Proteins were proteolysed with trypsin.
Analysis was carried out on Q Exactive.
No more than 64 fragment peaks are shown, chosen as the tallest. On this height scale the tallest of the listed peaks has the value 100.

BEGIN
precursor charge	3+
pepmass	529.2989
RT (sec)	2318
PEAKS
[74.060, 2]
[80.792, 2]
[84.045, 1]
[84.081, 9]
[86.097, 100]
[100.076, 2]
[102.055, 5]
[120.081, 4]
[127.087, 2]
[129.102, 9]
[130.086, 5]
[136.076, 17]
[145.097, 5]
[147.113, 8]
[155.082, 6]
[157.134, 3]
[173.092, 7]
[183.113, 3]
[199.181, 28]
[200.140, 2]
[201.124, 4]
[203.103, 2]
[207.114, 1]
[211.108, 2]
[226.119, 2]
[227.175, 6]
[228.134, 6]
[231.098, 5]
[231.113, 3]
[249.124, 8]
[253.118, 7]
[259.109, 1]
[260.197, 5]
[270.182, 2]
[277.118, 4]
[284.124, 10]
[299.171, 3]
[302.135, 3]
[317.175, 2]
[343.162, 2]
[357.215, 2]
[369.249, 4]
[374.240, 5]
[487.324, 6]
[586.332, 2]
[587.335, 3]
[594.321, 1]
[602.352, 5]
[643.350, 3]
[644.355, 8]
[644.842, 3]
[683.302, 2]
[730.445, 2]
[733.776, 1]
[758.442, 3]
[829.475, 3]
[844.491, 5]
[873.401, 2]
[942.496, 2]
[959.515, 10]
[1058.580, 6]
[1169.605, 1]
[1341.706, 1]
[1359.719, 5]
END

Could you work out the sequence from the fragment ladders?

The precursor sits at m/z 529.2989 with charge 3+, so the neutral mass is 1584.875 Da.

y-ion series, C-terminus onward, starting at 19.018 (water plus a proton):
y1 147.113: +128.095 = K
y2 260.197: +113.084 = L/I
y3 374.240: +114.043 = N
y4 487.324: +113.084 = L/I
y5 602.352: +115.028 = D
y6 730.445: +128.093 = K
y7 844.491: +114.046 = N
y8 959.515: +115.024 = D
y9 1058.580: +99.065 = V
y? 1359.719: +301.139 = a gap, not read here
MH+ exceeds the last y ion by 226.16, corresponding to a mass that would fit L/I + L/I

So far the sequence reads <226.16><301.139>VDNKDLNLK, with masses in place of the unread parts. L = Leu or Ile.

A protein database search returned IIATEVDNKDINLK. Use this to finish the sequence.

II accounts for the 226.16 gap (calc. 226.168).
ATE accounts for the 301.139 gap (calc. 301.127).
Total: 1584.872 Da calculated, 1584.875 Da from the precursor.

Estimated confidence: 99%
Fragment matches:
y1	147.113
y1++	74.060
y2	260.197
y3	374.240
y4	487.324
y5	602.352
y6	730.445
y7	844.491
y8	959.515
y9	1058.580
y10++	594.321
y11++	644.842
y12	1359.719
b2	227.175
y1-H2O	129.102
y1-NH3	130.086
y3-NH3	357.215
y8-NH3	942.496
y10-H2O	1169.605
y12-H2O	1341.706
a2	199.181
internal AT-CO	145.097
internal AT-H2O	155.082
internal AT	173.092
internal IN-CO	200.140
internal TE-CO	203.103
internal IN	228.134
internal TE	231.098
internal ATE-H2O	284.124
internal ATE	302.135
internal DIN	343.162
immonium E-H2O	84.045
immonium K-NH3	84.081
immonium L/I	86.097
immonium E	102.055